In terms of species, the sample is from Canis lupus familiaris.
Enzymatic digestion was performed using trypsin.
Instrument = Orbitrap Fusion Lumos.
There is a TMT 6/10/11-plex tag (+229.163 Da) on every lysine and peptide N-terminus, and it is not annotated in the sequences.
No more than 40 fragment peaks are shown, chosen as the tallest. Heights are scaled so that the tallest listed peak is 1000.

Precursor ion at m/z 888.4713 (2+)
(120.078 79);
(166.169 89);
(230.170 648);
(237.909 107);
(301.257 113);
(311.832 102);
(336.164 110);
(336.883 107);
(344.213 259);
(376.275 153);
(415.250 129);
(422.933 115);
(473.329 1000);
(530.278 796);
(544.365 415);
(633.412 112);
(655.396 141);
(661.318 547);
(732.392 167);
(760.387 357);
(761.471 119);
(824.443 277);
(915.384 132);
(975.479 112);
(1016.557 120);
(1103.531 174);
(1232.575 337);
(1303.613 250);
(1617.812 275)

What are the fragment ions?
whole tag at 230.170 | b1+ at 344.213 | y1+ at 376.275 | b2+ at 415.250 | y2+ at 473.329 | b3+ at 530.278 | y3+ at 544.365 | y4-H2O+ at 655.396 | b4+ at 661.318 | a5+ at 732.392 | b5+ at 760.387 | b7+ at 975.479 | y7+ at 1016.557 | b8+ at 1103.531 | b9+ at 1232.575 | b10+ at 1303.613

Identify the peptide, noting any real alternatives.
NADMVQSQEAPK
Probability: 0.99